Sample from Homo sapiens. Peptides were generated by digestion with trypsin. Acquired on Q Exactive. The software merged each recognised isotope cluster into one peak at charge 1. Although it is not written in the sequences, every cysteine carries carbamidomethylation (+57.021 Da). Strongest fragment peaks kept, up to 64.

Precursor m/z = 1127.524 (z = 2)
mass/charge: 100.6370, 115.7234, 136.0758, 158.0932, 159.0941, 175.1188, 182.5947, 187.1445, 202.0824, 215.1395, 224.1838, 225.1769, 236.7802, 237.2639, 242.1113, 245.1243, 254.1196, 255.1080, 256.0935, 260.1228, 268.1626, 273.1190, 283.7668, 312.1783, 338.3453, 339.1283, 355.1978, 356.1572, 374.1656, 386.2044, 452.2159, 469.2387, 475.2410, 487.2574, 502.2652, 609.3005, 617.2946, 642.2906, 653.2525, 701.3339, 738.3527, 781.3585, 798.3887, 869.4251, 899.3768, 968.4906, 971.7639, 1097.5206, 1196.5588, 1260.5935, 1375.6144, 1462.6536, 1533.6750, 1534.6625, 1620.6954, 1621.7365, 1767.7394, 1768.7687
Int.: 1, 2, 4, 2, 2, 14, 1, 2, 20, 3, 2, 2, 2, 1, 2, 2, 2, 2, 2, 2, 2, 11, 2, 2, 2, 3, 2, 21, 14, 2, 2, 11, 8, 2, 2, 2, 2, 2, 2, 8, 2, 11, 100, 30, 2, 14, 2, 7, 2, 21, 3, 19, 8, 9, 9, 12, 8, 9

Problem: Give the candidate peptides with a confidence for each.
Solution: NSATLFSASDYEVAPPEYHR
Reliability: 0.99

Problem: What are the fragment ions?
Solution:
136.08: Imm-Y
158.09: y1-NH3
175.12: y1
187.14: int. TL-CO
202.08: b2
215.14: int. TL
242.11: int. SAT-H2O
245.12: a3
255.11: b3-H2O
256.09: b3-NH3
260.12: int. SAT
268.16: int. VAP
273.12: b3
312.18: y2
356.16: b4-H2O
374.17: b4
469.24: b5-H2O
475.24: y3
487.26: b5
617.29: b6-NH3
701.33: y5
781.36: y6-NH3
798.39: y6
869.43: y7
968.49: y8
1097.52: y9
1260.59: y10
1375.61: y11
1462.65: y12
1533.68: y13